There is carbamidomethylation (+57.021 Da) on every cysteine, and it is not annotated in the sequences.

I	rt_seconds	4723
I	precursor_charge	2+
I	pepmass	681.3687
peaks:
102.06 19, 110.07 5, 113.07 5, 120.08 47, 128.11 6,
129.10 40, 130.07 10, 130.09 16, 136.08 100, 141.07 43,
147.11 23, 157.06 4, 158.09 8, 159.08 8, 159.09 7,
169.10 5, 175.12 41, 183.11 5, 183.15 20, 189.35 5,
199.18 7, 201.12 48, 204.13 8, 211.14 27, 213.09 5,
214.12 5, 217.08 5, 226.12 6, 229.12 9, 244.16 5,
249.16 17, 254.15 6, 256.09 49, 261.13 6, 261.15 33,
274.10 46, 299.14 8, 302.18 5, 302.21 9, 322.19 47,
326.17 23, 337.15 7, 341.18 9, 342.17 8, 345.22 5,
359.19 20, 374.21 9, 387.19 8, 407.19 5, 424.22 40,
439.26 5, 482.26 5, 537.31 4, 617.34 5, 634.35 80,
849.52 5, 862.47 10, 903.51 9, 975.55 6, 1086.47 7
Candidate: GTDILLDPLYNK, probability 0.99
Modifications: none
Molecular formula: C62H100N14O20
Precursor mass error: -0.7 ppm
Matched intensity: 67%
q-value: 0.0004
Organism: Phaeodactylum tricornutum
Measured neutral mass: 1360.723 Da
Order not shown by the fragments: G1-T2, L6-D7
Annotated peaks:
- y1-18, 129.10
- y1-17, 130.09
- immonium Y, 136.08
- b2-18, 141.07
- y1, 147.11
- b2, 159.08
- int(PL-28), 183.15
- int(DI-28), 201.12
- int(PL), 211.14
- int(DP), 213.09
- int(TD), 217.08
- int(DI), 229.12
- b3-18, 256.09
- y2, 261.15
- b3, 274.10
- int(LDP), 326.17
- a4, 359.19
- int(PLY), 374.21
- b4, 387.19
- y3-17, 407.19
- y3, 424.22
- int(LLDP), 439.26
- b5-18, 482.26
- y4, 537.31
- y5-17, 617.34
- y5, 634.35
- y7, 862.47
- y8, 975.55

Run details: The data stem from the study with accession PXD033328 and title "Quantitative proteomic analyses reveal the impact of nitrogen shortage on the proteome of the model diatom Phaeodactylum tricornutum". This one is from Phaeodactylum tricornutum. Experimental condition: strain: Pt1 CCMP2561; material: cells; time: 7 days. Digestion enzyme: trypsin. The spectra come from Q Exactive HF, and fragmentation was by HCD.